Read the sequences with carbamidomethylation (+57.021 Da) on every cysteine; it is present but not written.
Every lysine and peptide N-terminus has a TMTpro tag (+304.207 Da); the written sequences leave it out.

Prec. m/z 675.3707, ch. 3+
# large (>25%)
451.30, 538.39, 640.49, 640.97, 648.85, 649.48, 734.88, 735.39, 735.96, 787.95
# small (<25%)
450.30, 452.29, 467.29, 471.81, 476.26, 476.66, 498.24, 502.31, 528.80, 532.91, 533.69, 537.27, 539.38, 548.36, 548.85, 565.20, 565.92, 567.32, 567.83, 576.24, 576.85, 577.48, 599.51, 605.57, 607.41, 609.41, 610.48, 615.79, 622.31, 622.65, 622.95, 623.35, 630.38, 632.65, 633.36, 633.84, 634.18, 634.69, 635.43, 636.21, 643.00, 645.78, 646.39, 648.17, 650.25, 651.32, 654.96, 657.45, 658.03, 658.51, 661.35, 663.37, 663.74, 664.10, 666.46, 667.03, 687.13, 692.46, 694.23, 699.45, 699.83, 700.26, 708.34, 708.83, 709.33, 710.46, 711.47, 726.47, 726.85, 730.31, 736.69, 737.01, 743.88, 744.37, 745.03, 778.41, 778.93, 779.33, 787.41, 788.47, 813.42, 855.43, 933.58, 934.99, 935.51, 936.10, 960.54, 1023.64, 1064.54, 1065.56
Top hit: MGAATSQISYTASK
ID confidence: 0.90
Next best: none
Monoisotopic mass: 2023.0905 Da | Precursor mass error: -0.1 ppm | Explained intensity: 32% | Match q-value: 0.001 | Order taken from the database: M1-A4, T5-I8
Peak identities: y1 (451.30); y1 M+1 (452.29); b8²⁺ (532.91); y2 (538.39); y2 M+1 (539.38); b9²⁺ (576.24); y3 (609.41); y3 M+1 (610.48); b4 (635.43); b10-H2O²⁺ (648.85); y4-H2O (692.46); b11²⁺ (708.34); y4 (710.46); y4 M+1 (711.47); b12-H2O²⁺ (734.88); b12²⁺ (744.37); b13²⁺ (787.41); y6 (960.54); b8 (1064.54); b8 M+1 (1065.56)

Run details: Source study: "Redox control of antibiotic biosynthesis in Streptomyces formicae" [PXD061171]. The material is from Streptomyces formicae. Experimental condition: material: whole-cell biomass; medium: SFM agar; time: 5 days growth. Protease: trypsin. Tandem mass spectra were obtained on Orbitrap Eclipse by means of CID fragmentation. Fragment masses are of low resolution, good to about 0.5 m/z.